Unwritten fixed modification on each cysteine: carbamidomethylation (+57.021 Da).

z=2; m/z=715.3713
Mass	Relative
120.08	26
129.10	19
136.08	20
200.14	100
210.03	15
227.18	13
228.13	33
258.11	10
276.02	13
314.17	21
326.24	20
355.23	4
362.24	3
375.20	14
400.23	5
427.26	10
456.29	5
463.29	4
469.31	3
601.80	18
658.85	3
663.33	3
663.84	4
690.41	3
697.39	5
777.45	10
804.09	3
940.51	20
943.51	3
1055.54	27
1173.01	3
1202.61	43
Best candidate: NLFDYSNLTSKK (prob. 99%)
Formula: C64H100N16O21 | Mass error: +2.2 ppm | Share of listed intensity explained: 71% | Cleavages seen: 7 of 11 | Measured neutral mass: 1428.728 Da | Residues whose order the peaks leave open: N1-L2, N7-L8, S10-K12
Fragment assignments: immonium F at 120.08 | y(1)-H2O at 129.10 | immonium Y at 136.08 | a(2) at 200.14 | b(2) at 228.13 | y(3) at 362.24 | b(3) at 375.20 | y(4) at 463.29 | y(10)++ at 601.80 | y(6) at 690.41 | y(7) at 777.45 | y(8) at 940.51 | y(9) at 1055.54 | y(10) at 1202.61

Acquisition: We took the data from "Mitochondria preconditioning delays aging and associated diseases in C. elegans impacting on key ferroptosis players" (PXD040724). The sample was prepared from Caenorhabditis elegans. Experimental condition: material: whole worms; extract: tryptic digest of worm lysate. Proteolytic enzyme: trypsin. The data come from Q Exactive.